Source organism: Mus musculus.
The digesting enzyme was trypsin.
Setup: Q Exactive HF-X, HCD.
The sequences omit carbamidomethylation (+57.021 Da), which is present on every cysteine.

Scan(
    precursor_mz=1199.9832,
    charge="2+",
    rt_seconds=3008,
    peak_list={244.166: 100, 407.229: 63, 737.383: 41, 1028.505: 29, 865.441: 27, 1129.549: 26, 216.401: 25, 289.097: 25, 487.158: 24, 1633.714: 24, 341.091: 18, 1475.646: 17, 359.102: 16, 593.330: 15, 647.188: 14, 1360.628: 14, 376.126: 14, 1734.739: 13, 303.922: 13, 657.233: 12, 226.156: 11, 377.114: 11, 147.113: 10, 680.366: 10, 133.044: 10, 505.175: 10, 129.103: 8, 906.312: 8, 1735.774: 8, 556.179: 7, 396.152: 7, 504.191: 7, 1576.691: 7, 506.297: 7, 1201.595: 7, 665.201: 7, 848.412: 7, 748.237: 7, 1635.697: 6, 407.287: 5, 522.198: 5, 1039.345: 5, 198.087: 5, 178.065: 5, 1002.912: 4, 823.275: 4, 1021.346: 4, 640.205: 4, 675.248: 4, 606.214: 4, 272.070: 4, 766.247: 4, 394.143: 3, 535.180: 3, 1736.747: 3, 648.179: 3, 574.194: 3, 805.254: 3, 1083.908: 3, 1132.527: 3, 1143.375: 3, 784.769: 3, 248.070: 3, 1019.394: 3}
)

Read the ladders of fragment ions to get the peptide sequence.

Charge 2+ and m/z 1199.9832 put the neutral mass of the precursor at 2397.952 Da.

y fragments, read from the C-terminus, starting with one water and one proton (19.018):
y1 147.113: +128.095 = K
y2 244.166: +97.053 = P
y3 407.229: +163.063 = Y
y4 506.297: +99.068 = V
y5 593.330: +87.033 = S
y6 680.366: +87.036 = S
y7 737.383: +57.017 = G
y8 865.441: +128.058 = Q
y9 1028.505: +163.064 = Y
y10 1129.549: +101.044 = T
y12 1360.628: +231.079 = a gap consistent with A + C(+57.02)
y13 1475.646: +115.018 = D
y14 1576.691: +101.045 = T
y15 1633.714: +57.023 = G
MH+ minus the last y ion: 765.25 = an unassigned stretch

Here is the b series, read from the N-terminus and starting from a proton (1.007):
b? 377.114: +376.107 = an unassigned stretch
b? 505.175: +128.061 = Q
b? 665.201: +160.026 = C(+57.02)
b? 766.247: +101.046 = T
b? 823.275: +57.028 = G
b? 1039.345: +216.070 = a gap consistent with D + T, or E + S

Putting the steps together: [376.107]QCTGTD[231.079]TYQGSSVYPK. This is not a full sequence.

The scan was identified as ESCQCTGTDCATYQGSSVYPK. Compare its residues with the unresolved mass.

Gap 376.107 -> ESC[Carbamidomethyl] (376.105)
Gap 231.079 -> C[Carbamidomethyl]A (231.068)
Calculated mass 2397.951 Da; observed 2397.952 Da.

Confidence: 99%
Ions assigned:
147.113  y1
244.166  y2
407.229  y3
506.297  y4
593.330  y5
680.366  y6
737.383  y7
865.441  y8
1028.505  y9
1129.549  y10
1360.628  y12
1475.646  y13
1576.691  y14
1633.714  y15
377.114  b3
505.175  b4
665.201  b5
766.247  b6
823.275  b7
1039.345  b9
129.103  y1-H2O
226.156  y2-H2O
848.412  y8-NH3
359.102  b3-H2O
487.158  b4-H2O
647.188  b5-H2O
648.179  b5-NH3
748.237  b6-H2O
805.254  b7-H2O
906.312  b8-H2O
1021.346  b9-H2O
248.070  int(SC)
289.097  int(CQ)
376.126  int(SCQ)
133.044  immonium C(cam)